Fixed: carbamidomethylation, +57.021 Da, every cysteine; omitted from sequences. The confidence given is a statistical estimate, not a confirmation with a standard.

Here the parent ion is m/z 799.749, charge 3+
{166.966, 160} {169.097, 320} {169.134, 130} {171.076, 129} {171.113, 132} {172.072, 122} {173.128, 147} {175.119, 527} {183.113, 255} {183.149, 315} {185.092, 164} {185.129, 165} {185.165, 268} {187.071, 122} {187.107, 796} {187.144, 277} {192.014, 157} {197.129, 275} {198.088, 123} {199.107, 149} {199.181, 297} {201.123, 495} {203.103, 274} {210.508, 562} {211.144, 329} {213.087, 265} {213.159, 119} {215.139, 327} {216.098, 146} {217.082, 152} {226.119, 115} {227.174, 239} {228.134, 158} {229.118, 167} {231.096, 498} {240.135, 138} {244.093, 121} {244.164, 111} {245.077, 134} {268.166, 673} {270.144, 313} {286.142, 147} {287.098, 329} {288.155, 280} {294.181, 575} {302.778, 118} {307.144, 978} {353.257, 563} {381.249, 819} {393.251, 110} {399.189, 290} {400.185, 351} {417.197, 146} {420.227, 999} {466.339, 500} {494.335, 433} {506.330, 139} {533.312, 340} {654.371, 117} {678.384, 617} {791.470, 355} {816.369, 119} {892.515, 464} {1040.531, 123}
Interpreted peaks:
- y2, 294.181
- y3, 393.251
- y3 2+, 197.129
- y4, 506.330
- y6, 678.384
- y7, 791.470
- y8, 892.515
- b2, 187.107
- b3, 288.155
- b4, 417.197
- b8, 816.369
- b2-H2O, 169.097
- b3-H2O, 270.144
- b4-H2O, 399.189
- int GDI, 286.142
- int NGD, 287.098
- int LNGD, 400.185
Best match: SVTELNGDIITNTM[+15.9949]TLGDIVFK
Est. probability: 0.90
PTMs: oxidation on M14
Chemical formula: C104H173N25O37S
Intensity explained: 29%
Backbone bonds with an ion: 10 of 21
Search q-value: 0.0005

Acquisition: Species of origin: Homo sapiens. Experimental condition: material: left anterior descending coronary artery, distal segment. The proteins underwent trypsin digestion. Spectra from Q Exactive HF, fragmentation method HCD.